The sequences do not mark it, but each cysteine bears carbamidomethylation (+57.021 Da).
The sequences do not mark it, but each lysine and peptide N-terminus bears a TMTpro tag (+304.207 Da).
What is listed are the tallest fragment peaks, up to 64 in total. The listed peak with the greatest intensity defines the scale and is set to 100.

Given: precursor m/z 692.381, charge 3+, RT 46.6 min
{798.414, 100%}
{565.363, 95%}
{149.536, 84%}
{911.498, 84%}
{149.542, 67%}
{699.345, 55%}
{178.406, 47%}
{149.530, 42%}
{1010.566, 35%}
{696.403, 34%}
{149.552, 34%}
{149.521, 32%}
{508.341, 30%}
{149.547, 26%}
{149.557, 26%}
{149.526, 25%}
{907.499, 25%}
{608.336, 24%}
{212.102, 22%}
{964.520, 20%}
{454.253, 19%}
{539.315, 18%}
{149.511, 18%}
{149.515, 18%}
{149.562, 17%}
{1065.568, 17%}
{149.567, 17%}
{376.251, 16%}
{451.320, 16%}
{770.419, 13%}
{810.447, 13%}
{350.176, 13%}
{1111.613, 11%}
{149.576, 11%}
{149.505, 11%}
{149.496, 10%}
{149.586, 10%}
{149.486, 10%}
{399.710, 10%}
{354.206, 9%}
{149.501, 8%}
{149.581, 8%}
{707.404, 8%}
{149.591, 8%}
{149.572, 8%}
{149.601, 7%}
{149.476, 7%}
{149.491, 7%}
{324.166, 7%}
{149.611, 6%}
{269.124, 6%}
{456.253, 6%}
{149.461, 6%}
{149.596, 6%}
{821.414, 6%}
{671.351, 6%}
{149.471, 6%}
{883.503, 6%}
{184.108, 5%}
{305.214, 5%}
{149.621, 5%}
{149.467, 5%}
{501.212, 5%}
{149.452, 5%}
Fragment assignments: 798.414 -> b4, 565.363 -> y3, 911.498 -> b5, 699.345 -> b3, 1010.566 -> b6, 696.403 -> y4, 508.341 -> y2, 907.499 -> y6, 212.102 -> internal-PN, 964.520 -> y7, 454.253 -> y6(2+), 539.315 -> b2, 1065.568 -> y8, 376.251 -> b1, 451.320 -> y1, 770.419 -> a4, 810.447 -> y5, 1111.613 -> b7, 269.124 -> internal-GPN, 671.351 -> a3, 883.503 -> a5, 184.108 -> internal-PN-28, 305.214 -> cleaved tag
Matches: {"AYCVLVTGPNMGGK": "99%"}
Mods: only the fixed ones
Formula: C79[13C]14H153N19[15N]4O25S2
Bond coverage: 13 of 13
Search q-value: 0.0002
Neutral mass: 2074.121 Da

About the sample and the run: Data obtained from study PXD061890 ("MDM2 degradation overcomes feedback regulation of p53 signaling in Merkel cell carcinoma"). Species: Homo sapiens. Proteins were cut into peptides with trypsin. The instrument was Orbitrap Fusion Lumos, and the fragmentation method was HCD.